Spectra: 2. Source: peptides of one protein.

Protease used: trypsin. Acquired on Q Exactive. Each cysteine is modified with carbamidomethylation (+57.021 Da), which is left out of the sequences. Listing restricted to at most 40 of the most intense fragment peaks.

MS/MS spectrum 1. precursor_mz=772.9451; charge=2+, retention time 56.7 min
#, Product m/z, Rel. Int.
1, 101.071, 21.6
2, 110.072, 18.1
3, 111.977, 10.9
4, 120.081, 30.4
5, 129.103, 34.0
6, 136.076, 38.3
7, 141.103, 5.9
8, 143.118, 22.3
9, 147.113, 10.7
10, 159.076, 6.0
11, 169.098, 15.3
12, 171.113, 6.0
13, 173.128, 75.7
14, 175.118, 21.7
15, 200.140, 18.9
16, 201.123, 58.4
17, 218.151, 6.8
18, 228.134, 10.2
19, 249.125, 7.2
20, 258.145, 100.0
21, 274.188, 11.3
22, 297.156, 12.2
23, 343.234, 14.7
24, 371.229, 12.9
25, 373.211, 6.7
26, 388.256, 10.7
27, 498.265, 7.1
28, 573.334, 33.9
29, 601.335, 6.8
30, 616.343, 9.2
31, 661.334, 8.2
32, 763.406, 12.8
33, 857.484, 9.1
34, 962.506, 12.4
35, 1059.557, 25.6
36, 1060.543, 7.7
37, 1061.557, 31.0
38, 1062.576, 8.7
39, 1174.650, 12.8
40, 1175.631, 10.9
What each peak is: y1+ 147.113; y2+ 218.151; y4+ 388.256; y6+ 573.334; y9+ 857.484; y12+ 1174.650; b2+ 201.123; b3+ 258.145; b4+ 371.229; y1-H2O+ 129.103; y2-H2O+ 200.140; a2+ 173.128; a4+ 343.234; internal GI-CO 143.118; internal GI 171.113; internal NI 228.134; immonium Q 101.071; immonium F 120.081
Leading candidate: TVGIIGFGNIGQAVAK
Posterior probability: 99%
Alternative assignments: none found
Likely interfering peptide: GTVCMGCHMILPAQFVNEVR [z=3] - b2+ 159.076; y1+ 175.118; y2+ 274.188; y5+ 616.343; y6+ 763.406; y8+ 962.506; y9+ 1059.557

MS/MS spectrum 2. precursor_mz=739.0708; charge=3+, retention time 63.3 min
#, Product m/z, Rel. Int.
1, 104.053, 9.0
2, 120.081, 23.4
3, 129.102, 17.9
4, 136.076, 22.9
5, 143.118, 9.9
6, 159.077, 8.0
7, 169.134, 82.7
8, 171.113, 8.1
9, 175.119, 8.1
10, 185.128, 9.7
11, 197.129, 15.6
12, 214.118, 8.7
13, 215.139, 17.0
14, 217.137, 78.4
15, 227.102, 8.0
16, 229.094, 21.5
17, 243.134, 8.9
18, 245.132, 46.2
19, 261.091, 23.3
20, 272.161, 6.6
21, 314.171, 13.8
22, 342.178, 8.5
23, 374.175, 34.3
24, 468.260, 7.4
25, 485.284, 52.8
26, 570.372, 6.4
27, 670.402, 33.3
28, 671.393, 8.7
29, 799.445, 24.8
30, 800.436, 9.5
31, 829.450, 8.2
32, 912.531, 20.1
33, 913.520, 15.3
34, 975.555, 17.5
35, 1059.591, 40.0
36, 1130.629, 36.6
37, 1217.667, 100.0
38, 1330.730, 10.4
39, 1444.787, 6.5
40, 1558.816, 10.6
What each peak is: y1+ 175.119; y4+ 485.284; y6+ 670.402; y7+ 799.445; y8+ 912.531; y9+ 1059.591; y10+ 1130.629; y11+ 1217.667; y12+ 1330.730; y13+ 1444.787; y14+ 1558.816; y15++ 829.450; b2+ 245.132; b3+ 374.175; y4-NH3+ 468.260; a2+ 217.137; internal AV-CO 143.118; internal SA 159.077; internal PV-CO 169.134; internal AV 171.113; internal IA 185.128; internal PV 197.129; internal VN 214.118; internal EI-CO 215.139; internal NN 229.094; internal EI 243.134; internal ME 261.091; internal LSA 272.161; internal EIA 314.171; internal NNL 342.178; immonium M 104.053; immonium F 120.081
Leading candidate: LMEIAVNNLSAFIEGKPVNR
Posterior probability: 99%
Alternative assignments: none found

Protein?
Glycerate dehydrogenase (hprA, S5ZVB5, Treponema pedis).

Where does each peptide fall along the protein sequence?
TVGIIGFGNIGQAVAK (153-168), LMEIAVNNLSAFIEGKPVNR (301-320).

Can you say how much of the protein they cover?
36 of 325 residues; coverage 11%.